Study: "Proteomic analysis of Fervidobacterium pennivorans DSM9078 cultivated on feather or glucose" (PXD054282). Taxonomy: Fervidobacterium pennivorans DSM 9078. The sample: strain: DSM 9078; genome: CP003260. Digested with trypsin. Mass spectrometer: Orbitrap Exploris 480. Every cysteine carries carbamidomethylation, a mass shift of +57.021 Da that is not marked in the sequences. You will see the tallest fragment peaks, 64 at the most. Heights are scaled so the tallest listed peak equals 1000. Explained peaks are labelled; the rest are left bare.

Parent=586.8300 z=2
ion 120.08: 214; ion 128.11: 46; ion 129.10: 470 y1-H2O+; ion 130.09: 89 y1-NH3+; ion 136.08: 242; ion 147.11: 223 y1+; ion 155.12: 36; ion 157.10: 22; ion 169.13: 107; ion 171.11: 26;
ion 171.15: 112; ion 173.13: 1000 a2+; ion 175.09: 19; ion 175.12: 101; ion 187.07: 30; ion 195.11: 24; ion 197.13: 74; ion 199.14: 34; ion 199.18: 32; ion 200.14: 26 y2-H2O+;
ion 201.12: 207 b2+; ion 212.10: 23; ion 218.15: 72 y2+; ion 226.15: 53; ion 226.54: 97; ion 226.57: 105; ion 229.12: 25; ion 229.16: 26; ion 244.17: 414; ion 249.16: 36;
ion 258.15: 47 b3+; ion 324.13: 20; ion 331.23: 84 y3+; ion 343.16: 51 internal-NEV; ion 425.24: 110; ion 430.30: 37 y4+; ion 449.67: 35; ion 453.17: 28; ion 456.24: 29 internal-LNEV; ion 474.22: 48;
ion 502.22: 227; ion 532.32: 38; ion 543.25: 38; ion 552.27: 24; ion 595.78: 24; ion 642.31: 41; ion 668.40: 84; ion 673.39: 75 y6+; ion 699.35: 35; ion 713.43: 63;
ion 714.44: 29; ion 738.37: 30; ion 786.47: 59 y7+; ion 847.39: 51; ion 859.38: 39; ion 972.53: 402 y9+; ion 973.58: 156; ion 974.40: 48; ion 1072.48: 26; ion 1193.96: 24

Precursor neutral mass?
1171.645 Da, where the mass equals 2 times (m/z − 1.00728).

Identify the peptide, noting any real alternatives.
TVGELNEVIAK
Match confidence: near certain
Lower-ranked matches: nothing close

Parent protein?
Uridine kinase (Ferpe_0373, H9UAH0), residues 248 to 258.

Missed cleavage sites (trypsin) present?
None were missed.